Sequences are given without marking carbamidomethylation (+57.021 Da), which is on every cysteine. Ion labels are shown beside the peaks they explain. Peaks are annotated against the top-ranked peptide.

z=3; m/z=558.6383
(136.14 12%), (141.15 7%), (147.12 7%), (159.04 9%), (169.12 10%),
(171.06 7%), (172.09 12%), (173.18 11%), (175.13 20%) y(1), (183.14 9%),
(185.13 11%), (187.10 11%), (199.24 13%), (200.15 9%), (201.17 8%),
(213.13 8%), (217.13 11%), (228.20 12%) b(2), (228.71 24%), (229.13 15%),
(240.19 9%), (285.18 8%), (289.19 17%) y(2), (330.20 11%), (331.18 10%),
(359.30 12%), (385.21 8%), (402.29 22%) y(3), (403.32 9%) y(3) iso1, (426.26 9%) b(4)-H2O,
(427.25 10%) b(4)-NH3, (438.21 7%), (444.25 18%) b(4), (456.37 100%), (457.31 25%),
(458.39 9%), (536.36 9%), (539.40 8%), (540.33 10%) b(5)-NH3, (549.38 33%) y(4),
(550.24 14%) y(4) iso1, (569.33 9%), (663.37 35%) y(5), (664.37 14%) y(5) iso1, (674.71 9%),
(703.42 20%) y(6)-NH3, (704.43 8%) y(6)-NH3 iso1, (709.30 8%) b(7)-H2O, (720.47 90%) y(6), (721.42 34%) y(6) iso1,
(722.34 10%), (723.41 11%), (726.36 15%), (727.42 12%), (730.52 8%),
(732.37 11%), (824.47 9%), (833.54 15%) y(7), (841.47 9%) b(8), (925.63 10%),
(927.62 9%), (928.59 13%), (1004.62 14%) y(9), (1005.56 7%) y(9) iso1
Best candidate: INSELIGNLGNFINR
Est. probability: 0.99
PTMs: none | Theoretical neutral mass: 1672.8897 Da | Share of listed intensity explained: 44% | Cleavages seen: 10 of 14 | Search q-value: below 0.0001 | From protein: Methionine--tRNA ligase (metG, A9A2E8) | Position in protein: 377-391 | Protein's organism: Nitrosopumilus maritimus | Observed mass: 1672.893 Da | Stretches of unproven order: I1-N2, S3-E4, G7-N8

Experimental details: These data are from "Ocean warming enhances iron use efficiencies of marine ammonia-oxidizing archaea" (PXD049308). Taxonomy: Nitrosopumilus maritimus SCM1. Experimental condition: strain: SCM1; material: whole cells; medium: trace metal clean medium with 1 mM ammonia. Protease for the digest: trypsin. The peptides were measured on Orbitrap Fusion. Fragment masses are of low resolution, good to about 0.5 m/z.